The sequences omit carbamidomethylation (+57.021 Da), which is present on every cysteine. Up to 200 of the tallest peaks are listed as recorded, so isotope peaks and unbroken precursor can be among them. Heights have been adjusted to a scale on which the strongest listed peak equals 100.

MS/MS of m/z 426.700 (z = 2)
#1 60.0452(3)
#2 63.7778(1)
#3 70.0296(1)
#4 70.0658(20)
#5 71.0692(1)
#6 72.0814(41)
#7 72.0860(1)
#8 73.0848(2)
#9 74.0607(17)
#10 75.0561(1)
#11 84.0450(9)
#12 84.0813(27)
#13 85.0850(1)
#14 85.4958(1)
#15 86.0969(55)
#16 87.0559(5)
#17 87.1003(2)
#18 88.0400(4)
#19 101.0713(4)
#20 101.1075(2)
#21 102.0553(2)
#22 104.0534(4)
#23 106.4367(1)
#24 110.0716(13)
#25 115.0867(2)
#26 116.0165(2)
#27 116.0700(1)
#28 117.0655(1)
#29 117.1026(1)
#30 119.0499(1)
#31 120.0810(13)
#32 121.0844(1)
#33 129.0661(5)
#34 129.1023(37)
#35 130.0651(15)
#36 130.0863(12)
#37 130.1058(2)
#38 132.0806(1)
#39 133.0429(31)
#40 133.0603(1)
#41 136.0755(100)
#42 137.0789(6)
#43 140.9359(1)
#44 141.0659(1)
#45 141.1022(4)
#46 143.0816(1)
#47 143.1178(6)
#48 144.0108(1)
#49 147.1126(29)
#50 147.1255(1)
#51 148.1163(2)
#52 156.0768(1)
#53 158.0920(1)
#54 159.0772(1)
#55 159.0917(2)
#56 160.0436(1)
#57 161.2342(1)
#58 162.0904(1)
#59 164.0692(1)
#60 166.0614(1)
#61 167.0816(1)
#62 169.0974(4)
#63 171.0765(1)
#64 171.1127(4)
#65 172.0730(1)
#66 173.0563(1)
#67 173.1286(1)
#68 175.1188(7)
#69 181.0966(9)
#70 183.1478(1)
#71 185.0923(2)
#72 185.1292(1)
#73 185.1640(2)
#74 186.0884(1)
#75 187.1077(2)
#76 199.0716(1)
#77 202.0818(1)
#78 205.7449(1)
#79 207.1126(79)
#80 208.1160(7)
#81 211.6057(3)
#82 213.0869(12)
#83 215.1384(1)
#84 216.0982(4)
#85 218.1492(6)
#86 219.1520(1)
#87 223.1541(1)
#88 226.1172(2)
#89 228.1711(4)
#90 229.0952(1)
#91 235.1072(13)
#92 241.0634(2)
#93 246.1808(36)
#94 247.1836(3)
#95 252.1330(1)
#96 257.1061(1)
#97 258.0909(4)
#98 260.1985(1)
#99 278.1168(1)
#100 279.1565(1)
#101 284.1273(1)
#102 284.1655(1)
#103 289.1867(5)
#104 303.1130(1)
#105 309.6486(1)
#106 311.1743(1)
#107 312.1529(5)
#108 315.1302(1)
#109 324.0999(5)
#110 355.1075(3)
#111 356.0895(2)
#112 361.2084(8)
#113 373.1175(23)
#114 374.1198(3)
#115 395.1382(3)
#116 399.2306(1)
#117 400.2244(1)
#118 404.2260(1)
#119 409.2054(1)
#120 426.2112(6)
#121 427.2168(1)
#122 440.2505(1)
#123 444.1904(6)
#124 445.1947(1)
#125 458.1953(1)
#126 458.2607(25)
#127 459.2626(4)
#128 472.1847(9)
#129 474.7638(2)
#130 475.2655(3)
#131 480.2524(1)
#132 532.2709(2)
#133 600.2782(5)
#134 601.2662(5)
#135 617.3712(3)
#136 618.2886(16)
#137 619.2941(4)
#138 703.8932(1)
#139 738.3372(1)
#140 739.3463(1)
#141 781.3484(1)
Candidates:
1. AYCPDVK (prob. 0.99)
PTMs: only the fixed ones
Intensity explained: 67%
Bond coverage: 6 of 6
Precursor neutral mass: 851.385 Da
Interpreted peaks: imm(P) 70.0658; imm(P) iso1 71.0692; imm(V) 72.0814; imm(V) iso1 73.0848; imm(K-NH3) 84.0813; imm(K-NH3) iso1 85.0850; imm(D) 88.0400; imm(K) 101.1075; y1-H2O 129.1023; y1-NH3 130.0863; y1-H2O iso1 130.1058; imm(C(cam)) 133.0429; imm(Y) 136.0755; imm(Y) iso1 137.0789; y1 147.1126; y1 iso1 148.1163; internal-PD-CO 185.0923; a2 207.1126; a2 iso1 208.1160; internal-PD 213.0869; y2-H2O 228.1711; b2 235.1072; y2 246.1808; y2 iso1 247.1836; internal-CP 258.0909; y5++ 309.6486; internal-PDV 312.1529; internal-YC 324.0999; y3 361.2084; internal-CPD 373.1175; internal-CPD iso1 374.1198; b3 395.1382; y4-H2O 440.2505; y4 458.2607; y4 iso1 459.2626; internal-CPDV 472.1847; y5-H2O 600.2782; y5-NH3 601.2662; y5 618.2886; y5 iso1 619.2941; y6 781.3484

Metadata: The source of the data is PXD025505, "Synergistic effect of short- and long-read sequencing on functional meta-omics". Sample conditions: organism: human gut metagenome; material: feces; clinical group: healthy; extract: protein fraction from sequential DNA/RNA/protein extraction, in-gel tryptic digest. The proteins had been digested by trypsin. For these measurements the instrument was Q Exactive HF.